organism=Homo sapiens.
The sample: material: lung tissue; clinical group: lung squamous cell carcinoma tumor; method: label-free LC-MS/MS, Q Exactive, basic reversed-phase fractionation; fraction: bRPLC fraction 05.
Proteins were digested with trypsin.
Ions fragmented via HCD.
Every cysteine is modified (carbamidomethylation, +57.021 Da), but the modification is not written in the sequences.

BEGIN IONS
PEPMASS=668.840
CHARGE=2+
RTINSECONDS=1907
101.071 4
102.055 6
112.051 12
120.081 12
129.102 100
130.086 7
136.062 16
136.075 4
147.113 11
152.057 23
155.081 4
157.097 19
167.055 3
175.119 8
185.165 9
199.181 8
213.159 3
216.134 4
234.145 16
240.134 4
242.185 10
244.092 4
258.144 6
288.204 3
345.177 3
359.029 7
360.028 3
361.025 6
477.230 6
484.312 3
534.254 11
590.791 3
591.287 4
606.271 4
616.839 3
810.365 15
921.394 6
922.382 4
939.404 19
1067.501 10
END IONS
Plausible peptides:
#1 (+43.01)-LLKEGFENESK: confident, 99%
Elemental formula: C58H93N15O21; Theoretical neutral mass: 1335.6670 Da; Explained intensity: 70%; Cleavages seen: 8 of 10; Protein match: Guanylate-binding protein 2 (GBP2, P32456); Location: 558-568; Precursor neutral mass: 1335.665 Da; Residues whose order the peaks leave open: G5-F6, N8-E9
Assignments: y1 (147.113); y2 (234.145); y4 (477.230); y5 (606.271); y7 (810.365); y8 (939.404); y9 (1067.501); y9^2 (534.254); y10^2 (590.791); b1 (157.097); y1-17 (130.086); y2-18 (216.134); y3-18 (345.177); y8-18 (921.394); y8-17 (922.382); a1 (129.102); a2 (242.185); internal-KE-18 (240.134); internal-EN (244.092); internal-KE (258.144); imm E (102.055); imm F (120.081)